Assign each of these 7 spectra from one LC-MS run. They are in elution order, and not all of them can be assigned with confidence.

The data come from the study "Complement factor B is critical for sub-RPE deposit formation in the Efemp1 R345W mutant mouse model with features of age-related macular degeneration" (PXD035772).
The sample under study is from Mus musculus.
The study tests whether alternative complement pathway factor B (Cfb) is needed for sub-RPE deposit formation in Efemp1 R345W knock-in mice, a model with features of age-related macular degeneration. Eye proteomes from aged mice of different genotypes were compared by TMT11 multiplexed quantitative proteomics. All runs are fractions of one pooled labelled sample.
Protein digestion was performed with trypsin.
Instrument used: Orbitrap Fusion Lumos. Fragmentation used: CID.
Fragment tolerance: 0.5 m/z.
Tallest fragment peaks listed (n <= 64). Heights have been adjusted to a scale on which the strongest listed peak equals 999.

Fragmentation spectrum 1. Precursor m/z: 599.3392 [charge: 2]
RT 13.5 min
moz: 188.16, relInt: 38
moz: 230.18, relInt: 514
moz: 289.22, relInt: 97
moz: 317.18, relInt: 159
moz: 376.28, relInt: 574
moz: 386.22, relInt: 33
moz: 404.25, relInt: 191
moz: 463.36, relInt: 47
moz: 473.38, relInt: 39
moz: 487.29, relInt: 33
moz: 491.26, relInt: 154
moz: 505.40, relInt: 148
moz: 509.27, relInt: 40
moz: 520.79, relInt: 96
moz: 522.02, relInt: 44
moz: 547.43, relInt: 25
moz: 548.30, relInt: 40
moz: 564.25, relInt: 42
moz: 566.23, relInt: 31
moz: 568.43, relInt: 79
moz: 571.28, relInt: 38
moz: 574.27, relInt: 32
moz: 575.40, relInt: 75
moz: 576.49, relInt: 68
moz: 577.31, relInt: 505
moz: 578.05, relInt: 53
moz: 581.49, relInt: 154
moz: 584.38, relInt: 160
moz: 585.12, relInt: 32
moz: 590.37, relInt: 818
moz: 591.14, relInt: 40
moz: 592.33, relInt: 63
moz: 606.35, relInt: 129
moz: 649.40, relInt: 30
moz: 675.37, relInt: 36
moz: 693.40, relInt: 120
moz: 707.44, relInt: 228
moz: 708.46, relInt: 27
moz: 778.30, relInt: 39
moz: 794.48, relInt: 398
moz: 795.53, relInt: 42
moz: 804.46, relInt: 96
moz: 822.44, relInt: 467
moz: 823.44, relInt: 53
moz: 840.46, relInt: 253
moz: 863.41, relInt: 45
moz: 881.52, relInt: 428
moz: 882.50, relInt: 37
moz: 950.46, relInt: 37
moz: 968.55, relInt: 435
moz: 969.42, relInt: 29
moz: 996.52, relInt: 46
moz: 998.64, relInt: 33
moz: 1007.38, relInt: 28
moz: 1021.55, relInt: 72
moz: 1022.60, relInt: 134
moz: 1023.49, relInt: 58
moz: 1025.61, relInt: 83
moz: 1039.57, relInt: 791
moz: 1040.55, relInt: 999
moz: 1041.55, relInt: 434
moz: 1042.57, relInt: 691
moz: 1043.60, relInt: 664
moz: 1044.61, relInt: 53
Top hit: [+229.1629]-SSSTTEK[+229.1629] [very strong]
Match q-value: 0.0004
Assignments:
a1: 289.22
b1: 317.18
y1 or a2: 376.28
b2-H2O: 386.22
b2: 404.25
a3: 463.36
b3-H2O: 473.38
y2-H2O: 487.29
b3: 491.26
y2: 505.40
b4-H2O: 574.27
parent-H2O++: 590.37
b4: 592.33
y3: 606.35
b5-H2O: 675.37
b5: 693.40
y4: 707.44
y4 iso1: 708.46
y5: 794.48
y5 iso1: 795.53
b6-H2O: 804.46
b6: 822.44
b6 iso1: 823.44
y6-H2O: 863.41
y6: 881.52
y6 iso1: 882.50

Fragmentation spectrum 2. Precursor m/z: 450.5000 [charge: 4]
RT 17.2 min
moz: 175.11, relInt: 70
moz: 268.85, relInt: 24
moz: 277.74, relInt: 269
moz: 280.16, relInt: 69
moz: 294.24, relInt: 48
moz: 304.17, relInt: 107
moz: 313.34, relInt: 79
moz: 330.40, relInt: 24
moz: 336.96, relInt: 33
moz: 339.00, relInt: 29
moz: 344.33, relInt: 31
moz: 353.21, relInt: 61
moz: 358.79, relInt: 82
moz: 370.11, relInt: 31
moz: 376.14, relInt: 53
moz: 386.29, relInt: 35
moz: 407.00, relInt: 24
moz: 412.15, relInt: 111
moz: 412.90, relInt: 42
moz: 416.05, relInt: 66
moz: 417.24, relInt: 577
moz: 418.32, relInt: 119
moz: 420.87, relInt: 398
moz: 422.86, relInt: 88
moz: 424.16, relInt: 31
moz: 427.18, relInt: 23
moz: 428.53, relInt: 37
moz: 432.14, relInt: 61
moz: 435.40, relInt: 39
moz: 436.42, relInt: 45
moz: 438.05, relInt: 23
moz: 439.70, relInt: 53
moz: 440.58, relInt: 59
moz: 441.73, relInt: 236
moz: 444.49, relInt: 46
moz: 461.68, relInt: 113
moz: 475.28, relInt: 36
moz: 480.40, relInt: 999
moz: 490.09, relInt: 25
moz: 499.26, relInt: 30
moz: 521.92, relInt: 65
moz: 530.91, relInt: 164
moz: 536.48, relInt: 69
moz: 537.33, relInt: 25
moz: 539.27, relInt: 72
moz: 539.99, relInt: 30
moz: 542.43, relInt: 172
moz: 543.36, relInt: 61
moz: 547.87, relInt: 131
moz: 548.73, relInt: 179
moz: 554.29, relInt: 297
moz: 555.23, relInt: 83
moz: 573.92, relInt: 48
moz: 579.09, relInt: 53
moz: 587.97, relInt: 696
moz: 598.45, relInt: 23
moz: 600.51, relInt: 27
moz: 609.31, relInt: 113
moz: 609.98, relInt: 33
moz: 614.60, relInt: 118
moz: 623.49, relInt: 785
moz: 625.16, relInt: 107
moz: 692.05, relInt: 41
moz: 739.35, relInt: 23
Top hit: [+229.1629]-K[+229.1629]EQDTNAHLER [very strong]
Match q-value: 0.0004
Assignments:
y1: 175.11
y4++: 277.74
y2: 304.17
b2++: 358.79
y3: 417.24
y3 iso1: 418.32
y7++: 420.87
b3++: 422.86
b8+++: 461.68
b4++: 480.40
b5++: 530.91
y9++: 542.43
y4: 554.29
y4 iso1: 555.23
b6++: 587.97
b7++: 623.49
y6: 739.35

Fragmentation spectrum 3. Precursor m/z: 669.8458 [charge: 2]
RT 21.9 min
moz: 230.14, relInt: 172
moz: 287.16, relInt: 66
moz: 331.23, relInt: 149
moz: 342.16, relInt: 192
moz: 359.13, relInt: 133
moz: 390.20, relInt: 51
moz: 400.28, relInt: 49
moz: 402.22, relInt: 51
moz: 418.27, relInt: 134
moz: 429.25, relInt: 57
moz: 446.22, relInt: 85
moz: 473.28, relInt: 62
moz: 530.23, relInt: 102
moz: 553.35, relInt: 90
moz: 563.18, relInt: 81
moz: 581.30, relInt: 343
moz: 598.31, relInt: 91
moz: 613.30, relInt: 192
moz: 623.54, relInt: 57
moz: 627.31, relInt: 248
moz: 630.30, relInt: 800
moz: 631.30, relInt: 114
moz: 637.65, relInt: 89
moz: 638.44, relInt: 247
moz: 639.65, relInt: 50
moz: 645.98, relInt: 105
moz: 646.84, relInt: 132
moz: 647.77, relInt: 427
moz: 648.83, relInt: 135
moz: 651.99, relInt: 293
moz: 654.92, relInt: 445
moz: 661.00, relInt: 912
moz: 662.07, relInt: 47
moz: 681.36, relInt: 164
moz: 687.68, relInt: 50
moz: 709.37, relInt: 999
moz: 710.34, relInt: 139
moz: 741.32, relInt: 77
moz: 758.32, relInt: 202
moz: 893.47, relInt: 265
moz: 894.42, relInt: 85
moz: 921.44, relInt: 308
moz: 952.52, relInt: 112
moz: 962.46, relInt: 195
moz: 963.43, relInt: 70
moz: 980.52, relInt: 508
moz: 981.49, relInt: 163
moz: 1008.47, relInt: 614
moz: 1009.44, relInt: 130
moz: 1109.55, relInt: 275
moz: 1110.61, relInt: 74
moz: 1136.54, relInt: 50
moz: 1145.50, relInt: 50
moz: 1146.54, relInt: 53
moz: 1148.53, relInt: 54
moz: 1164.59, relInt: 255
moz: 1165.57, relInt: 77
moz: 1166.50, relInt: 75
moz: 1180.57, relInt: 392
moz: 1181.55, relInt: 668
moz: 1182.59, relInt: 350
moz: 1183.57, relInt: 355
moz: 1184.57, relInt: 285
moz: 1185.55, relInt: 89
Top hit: [+229.1629]-TSYQPSSPSR [very strong]
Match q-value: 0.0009
Assignments:
b1: 331.23
y3-NH3: 342.16
y3: 359.13
a2: 390.20
b2-H2O: 400.28
b2: 418.27
y4-NH3: 429.25
y4: 446.22
a3: 553.35
b3: 581.30
y6-NH3: 613.30
y6: 630.30
y6 iso1: 631.30
parent-H2O++: 661.00
a4: 681.36
b4: 709.37
b4 iso1: 710.34
y7-NH3: 741.32
y7: 758.32
b6: 893.47
b6 iso1: 894.42
y8: 921.44
a7: 952.52
b7-H2O: 962.46
b7: 980.52
b7 iso1: 981.49
y9: 1008.47
y9 iso1: 1009.44
a9: 1136.54
b9-H2O: 1146.54
b9: 1164.59
b9 iso1: 1165.57

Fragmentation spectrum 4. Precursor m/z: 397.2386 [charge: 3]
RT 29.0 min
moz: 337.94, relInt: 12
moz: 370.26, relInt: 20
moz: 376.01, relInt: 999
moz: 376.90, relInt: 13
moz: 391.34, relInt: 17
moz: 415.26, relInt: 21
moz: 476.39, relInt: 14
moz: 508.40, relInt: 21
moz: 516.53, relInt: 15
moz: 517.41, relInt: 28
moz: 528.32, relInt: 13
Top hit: [+229.1629]-NAIM[+15.9949]AIRR [weak] or [+229.1629]-NALM[+15.9949]AIRR [very weak]
These differ only by I and L, which have the same mass.
Assignments, assuming the first:
b2: 415.26
b7++: 508.40

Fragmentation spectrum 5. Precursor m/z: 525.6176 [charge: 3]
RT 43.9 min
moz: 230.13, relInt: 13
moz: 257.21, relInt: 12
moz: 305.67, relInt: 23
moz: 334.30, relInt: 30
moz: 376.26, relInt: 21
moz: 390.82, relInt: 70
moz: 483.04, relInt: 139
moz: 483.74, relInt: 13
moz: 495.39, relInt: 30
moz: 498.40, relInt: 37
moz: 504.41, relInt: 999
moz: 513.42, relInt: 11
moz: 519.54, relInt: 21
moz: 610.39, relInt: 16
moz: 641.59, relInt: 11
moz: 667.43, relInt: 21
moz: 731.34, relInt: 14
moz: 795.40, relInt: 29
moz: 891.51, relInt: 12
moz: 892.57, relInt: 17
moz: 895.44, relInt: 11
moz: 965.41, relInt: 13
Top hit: [+229.1629]-AM[+15.9949]AM[+15.9949]ELGPHK[+229.1629] [strong]
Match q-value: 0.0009
Assignments:
y3++: 305.67
y4++: 334.30
y1: 376.26
y5++: 390.82
b7++: 483.04
y2-H2O: 495.39
y3: 610.39
y4: 667.43
b5: 795.40

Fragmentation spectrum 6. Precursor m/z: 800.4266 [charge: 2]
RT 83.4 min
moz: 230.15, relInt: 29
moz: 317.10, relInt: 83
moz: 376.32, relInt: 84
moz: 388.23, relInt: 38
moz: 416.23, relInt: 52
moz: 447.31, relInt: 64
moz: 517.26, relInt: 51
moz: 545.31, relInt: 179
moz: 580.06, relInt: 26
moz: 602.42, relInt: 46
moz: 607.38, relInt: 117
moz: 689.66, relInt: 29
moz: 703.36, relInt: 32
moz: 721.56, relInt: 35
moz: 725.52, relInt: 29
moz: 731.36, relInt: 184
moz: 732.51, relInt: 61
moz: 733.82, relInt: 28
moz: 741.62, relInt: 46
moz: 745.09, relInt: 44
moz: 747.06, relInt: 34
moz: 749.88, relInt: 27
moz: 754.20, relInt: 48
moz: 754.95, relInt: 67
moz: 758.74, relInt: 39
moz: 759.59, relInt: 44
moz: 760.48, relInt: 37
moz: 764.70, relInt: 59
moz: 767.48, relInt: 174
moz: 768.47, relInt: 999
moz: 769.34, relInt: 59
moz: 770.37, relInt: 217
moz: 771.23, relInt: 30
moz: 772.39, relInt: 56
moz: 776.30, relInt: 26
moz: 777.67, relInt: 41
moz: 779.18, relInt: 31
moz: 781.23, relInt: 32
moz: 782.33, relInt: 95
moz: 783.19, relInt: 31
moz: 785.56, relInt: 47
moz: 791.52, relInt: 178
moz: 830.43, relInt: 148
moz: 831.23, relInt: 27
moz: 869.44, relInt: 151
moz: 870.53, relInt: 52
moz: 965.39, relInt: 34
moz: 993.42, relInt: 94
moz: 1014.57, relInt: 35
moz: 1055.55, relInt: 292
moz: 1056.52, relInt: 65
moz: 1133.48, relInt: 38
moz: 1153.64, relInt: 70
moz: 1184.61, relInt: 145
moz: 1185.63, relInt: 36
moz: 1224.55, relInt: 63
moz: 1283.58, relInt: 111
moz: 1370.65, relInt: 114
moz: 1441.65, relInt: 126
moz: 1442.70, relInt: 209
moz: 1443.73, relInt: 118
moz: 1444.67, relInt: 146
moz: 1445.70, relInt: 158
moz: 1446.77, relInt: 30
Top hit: [+229.1629]-SVEGEVYC[+57.0215]AK[+229.1629] [very strong]
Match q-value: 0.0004
Assignments:
b1: 317.10
y1: 376.32
a2: 388.23
b2: 416.23
y2: 447.31
a3: 517.26
b3: 545.31
b4: 602.42
y3: 607.38
a5: 703.36
b5: 731.36
b5 iso1: 732.51
y4: 770.37
y4 iso1: 771.23
parent-H2O++: 791.52
b6: 830.43
y5: 869.44
y5 iso1: 870.53
b7: 993.42
y7: 1055.55
y7 iso1: 1056.52
b8: 1153.64
y8: 1184.61
y8 iso1: 1185.63
b9: 1224.55
y9: 1283.58

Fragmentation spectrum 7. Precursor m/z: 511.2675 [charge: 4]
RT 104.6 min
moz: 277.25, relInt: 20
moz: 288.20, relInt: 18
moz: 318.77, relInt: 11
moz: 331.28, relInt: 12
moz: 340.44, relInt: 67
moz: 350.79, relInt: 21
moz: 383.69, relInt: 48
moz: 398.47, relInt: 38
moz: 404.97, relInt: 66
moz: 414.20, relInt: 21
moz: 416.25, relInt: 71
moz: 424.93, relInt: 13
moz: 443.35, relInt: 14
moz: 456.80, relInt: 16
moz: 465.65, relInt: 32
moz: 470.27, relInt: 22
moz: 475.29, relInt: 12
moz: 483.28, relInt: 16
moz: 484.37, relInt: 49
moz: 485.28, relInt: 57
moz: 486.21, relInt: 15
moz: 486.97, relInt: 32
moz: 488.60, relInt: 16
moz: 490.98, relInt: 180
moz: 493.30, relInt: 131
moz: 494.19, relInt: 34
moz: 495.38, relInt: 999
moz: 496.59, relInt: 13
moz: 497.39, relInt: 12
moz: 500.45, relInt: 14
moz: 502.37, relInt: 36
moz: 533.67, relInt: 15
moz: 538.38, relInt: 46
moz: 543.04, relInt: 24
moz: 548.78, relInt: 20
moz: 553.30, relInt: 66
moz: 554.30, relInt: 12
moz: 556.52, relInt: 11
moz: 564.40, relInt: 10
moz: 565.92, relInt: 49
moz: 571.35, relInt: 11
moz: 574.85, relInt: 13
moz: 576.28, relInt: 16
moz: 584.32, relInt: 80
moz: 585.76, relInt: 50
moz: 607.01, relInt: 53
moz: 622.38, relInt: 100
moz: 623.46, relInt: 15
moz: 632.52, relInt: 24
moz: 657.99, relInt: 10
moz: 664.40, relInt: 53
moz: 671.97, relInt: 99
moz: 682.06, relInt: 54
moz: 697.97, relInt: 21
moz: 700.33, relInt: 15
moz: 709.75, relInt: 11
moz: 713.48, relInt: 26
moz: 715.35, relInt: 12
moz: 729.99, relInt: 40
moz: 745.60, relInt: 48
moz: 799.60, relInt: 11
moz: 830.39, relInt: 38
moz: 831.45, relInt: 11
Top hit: [+229.1629]-TPGVMDHYLVM[+15.9949]HQLR [very strong]
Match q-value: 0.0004
Assignments:
y3: 416.25
b7++: 484.37
b3: 485.28
b3 iso1: 486.21
y8++: 538.38
y4: 553.30
y4 iso1: 554.30
b4: 584.32
y9++: 607.01
b9++: 622.38
y10++: 664.40
b10++: 671.97
y11++: 729.99
b6: 830.39
b6 iso1: 831.45